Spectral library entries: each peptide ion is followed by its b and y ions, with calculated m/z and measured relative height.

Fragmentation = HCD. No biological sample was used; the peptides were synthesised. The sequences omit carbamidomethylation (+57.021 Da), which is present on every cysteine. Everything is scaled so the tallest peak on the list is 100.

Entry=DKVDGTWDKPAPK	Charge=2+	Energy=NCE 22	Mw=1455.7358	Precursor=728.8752
147.113,33 (y_1)
244.129,35 (b_2)
244.166,20 (y_2)
343.198,23 (b_3)
412.255,26 (y_4)
458.225,22 (b_4)
540.350,60 (y_5)
607.314,31 (y_11++)
671.362,68 (y_12++)
917.400,62 (b_8)
942.504,26 (y_8)
999.526,95 (y_9)
1114.553,100 (y_10)
1213.585,45 (b_11)
1213.621,45 (y_11)
//

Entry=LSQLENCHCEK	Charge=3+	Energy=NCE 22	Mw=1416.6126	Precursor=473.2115
147.113,1 (y_1)
201.123,17 (b_2)
329.182,2 (b_3)
367.141,1 (y_5++)
424.163,5 (y_6++)
436.186,1 (y_3)
488.684,7 (y_7++)
545.226,35 (y_8++)
573.245,1 (y_4)
609.255,55 (y_9++)
652.772,100 (y_10++)
847.319,1 (y_6)
976.361,2 (y_7)
1089.445,1 (y_8)
//

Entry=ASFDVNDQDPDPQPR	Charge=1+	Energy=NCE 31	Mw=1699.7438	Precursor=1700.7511
175.119,1 (y_1)
272.172,2 (y_2)
497.283,100 (y_4)
709.363,33 (y_6)
952.448,6 (y_8)
1280.587,5 (y_11)
//

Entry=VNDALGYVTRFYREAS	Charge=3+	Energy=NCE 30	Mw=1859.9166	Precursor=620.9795
106.050,2 (y_1)
214.119,17 (b_2)
329.146,17 (b_3)
400.183,6 (b_4)
462.231,1 (y_4)
513.267,2 (b_5)
515.259,1 (y_8++)
564.793,5 (y_9++)
625.294,2 (y_5)
646.325,10 (y_10++)
674.836,96 (y_11++)
731.378,75 (y_12++)
766.896,53 (y_13++)
772.362,3 (y_6)
824.410,100 (y_14++)
881.431,75 (y_15++)
//

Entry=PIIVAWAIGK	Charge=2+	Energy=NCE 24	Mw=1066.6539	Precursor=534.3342
147.113,7 (y_1)
204.134,10 (y_2)
211.144,78 (b_2)
317.218,6 (y_3)
324.228,32 (b_3)
388.255,7 (y_4)
423.297,8 (b_4)
494.334,5 (b_5)
574.335,13 (y_5)
645.372,31 (y_6)
680.413,4 (b_6)
744.440,45 (y_7)
751.450,7 (b_7)
857.524,100 (y_8)
970.608,12 (y_9)
//

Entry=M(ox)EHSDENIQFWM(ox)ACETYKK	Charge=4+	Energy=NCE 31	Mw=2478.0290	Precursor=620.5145
147.113,18 (y_1)
275.208,8 (y_2)
308.605,4 (b_5++)
373.127,7 (b_6++)
411.519,3 (y_9+++)
414.144,7 (b_3)
414.700,3 (y_6++)
430.148,18 (b_7++)
438.271,6 (y_3)
450.218,4 (y_7++)
460.542,4 (y_10+++)
486.690,14 (b_8++)
501.176,4 (b_4)
523.736,16 (y_8++)
539.319,9 (y_4)
616.203,12 (b_5)
616.776,41 (y_9++)
668.361,9 (y_5)
690.310,62 (y_10++)
745.246,17 (b_6)
754.339,26 (y_11++)
810.881,4 (y_12++)
828.392,14 (y_6)
859.289,100 (b_7)
867.903,2 (y_13++)
899.429,28 (y_7)
972.373,18 (b_8)
1046.464,21 (y_8)
1100.431,3 (b_9)
1232.544,7 (y_9)
//

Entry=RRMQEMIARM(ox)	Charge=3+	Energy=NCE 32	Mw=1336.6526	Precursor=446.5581
157.108,7 (b_2++)
166.053,100 (y_1)
222.629,3 (b_3++)
286.658,3 (b_4++)
319.162,4 (y_5++)
322.154,3 (y_2)
351.179,16 (b_5++)
393.191,12 (y_3)
416.699,17 (b_6++)
444.250,11 (b_3)
473.241,22 (b_7++)
506.276,10 (y_4)
508.760,28 (b_8++)
586.811,4 (b_9++)
637.316,15 (y_5)
766.359,1 (y_6)
832.392,2 (b_6)
//